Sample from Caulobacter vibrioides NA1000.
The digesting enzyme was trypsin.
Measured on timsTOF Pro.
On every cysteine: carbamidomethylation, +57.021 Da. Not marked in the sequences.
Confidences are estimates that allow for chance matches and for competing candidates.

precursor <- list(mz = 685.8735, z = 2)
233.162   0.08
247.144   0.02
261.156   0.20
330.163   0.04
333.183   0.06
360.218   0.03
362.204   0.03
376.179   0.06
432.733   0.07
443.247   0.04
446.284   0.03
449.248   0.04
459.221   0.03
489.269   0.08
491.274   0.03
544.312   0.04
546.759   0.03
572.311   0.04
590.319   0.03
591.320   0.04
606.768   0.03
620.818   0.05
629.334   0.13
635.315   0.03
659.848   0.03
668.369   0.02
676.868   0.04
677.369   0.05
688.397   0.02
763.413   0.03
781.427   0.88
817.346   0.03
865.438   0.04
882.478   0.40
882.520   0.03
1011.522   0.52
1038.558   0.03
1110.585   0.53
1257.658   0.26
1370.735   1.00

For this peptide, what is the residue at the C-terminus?
Arginine, written R.

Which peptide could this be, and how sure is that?
LFVETPTHLSAR (almost certain)

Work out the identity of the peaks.
233.162 is a(2); 247.144 is FV internal; 261.156 is b(2); 330.163 is VET internal; 333.183 is y(3); 432.733 is y(8)-H2O(2+); 449.248 is PTHL internal; 489.269 is b(4); 572.311 is b(5)-H2O; 590.319 is b(5); 620.818 is y(11)-NH3(2+); 629.334 is y(11)(2+); 676.868 is precursor-H2O(2+); 677.369 is precursor-NH3(2+); 763.413 is y(7)-H2O; 781.427 is y(7); 865.438 is y(8)-NH3; 882.478 is y(8); 1011.522 is y(9); 1038.558 is b(9); 1110.585 is y(10); 1257.658 is y(11); 1370.735 is precursor

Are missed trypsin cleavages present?
Missed cleavages: none.

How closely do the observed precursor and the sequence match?
The computed m/z is 685.8750; the error is therefore -2.2 ppm.

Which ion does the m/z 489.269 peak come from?
m/z 489.269 corresponds to b(4), i.e. the first 4 residues (LFVE), charge 1+.